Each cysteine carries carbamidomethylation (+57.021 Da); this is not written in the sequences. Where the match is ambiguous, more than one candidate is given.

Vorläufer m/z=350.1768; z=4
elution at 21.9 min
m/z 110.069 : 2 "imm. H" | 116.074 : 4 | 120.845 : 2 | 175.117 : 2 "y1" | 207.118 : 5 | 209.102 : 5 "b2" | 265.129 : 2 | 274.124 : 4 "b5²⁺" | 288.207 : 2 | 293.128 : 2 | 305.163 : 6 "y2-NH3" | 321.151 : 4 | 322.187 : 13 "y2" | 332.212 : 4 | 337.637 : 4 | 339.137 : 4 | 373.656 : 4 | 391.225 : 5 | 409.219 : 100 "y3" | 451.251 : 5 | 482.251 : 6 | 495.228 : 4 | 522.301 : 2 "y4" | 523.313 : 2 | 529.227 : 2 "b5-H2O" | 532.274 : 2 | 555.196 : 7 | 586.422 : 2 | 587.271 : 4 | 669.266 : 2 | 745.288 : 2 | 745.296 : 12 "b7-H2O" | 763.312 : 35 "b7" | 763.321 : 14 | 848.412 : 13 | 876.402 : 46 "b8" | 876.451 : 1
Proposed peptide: AHSNHTDIISFR
Confidence in the match: near certain
PTMs: none
Calculated mass: 1396.6848 Da
Mass error: -4.8 ppm
Bonds covered: 7 of 11
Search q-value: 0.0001
Neutral mass: 1396.678 Da
Stretches of unproven order: A1-H2, S3-H5, T6-D7

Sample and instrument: Peptides were produced with trypsin as the protease.